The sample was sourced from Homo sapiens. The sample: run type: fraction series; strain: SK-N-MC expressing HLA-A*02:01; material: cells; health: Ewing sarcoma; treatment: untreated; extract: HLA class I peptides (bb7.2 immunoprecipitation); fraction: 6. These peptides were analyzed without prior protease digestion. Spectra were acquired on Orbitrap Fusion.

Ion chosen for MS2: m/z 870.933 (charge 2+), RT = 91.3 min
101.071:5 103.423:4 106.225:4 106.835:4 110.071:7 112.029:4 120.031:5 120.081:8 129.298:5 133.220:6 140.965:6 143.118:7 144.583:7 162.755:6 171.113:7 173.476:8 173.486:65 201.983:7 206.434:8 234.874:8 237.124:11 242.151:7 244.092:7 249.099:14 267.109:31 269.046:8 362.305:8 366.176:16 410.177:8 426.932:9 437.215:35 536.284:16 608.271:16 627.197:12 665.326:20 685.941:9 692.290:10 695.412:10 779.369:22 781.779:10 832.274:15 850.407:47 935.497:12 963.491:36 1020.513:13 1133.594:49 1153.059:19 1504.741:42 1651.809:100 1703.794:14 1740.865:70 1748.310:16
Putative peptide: (ac)-SHVAVENALGLDQQFA (confidence 99%)
Modifications: acetylation on the N-terminus; Share of listed intensity explained: 67%; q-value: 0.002; Species: Homo sapiens; Neutral mass: 1739.851 Da
Fragment annotation: 1651.809 = b15 | 1740.865 = p | 1133.594 = b11 | 850.407 = b8 | 1504.741 = b14 | 963.491 = b9 | 437.215 = b4 | 267.109 = b2 | 779.369 = b7 | 665.326 = b6 | 366.176 = b3 | 536.284 = b5 | 608.271 = y5 | 249.099 = b2-H2O | 1020.513 = b10 | 935.497 = a9 | 237.124 = y2 | 120.081 = immonium F | 143.118 = int VA-CO | 110.071 = immonium H | 244.092 = int EN | 171.113 = int VA | 242.151 = int ALG | 101.071 = immonium Q